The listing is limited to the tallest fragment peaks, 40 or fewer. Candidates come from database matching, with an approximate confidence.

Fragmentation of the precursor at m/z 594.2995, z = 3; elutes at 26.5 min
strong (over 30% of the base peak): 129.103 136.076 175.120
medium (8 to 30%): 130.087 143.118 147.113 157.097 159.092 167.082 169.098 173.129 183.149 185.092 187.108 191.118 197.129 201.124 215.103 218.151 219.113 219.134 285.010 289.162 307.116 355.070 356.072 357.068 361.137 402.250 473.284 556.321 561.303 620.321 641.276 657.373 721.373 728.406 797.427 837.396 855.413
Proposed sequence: LSGTDVVDTTATM(+15.99)ALNR [0.90]
Modifications: oxidation on M13
Elemental formula: C72H125N21O29S
Calculated monoisotopic mass: 1779.8673 Da
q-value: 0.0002
Species: Nitrospira moscoviensis
Residues whose order the peaks leave open: L1-S2, G3-A11
Marked peaks: 175.120 -> y1 +R, 289.162 -> y2 +N, 402.250 -> y3 +L, 473.284 -> y4 +A, 620.321 -> y5 +M(+15.99), 721.373 -> y6 +T, 201.124 -> b2 +LS, 556.321 -> y5-CH4SO, 657.373 -> y6-CH4SO, 728.406 -> y7-CH4SO, 173.129 -> a2, 361.137 -> SGTD internal

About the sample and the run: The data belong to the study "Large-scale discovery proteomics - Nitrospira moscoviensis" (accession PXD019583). Origin (species): Nitrospira moscoviensis. The sample: strain: M-1; genome: NZ_CP011801.1; material: cells; medium: NOB mineral salts medium with nitrite; setting: membrane bioreactor, steady state; extract: membrane protein fraction (DDM solubilised). Protein digestion was performed with trypsin. Instrument: Q Exactive.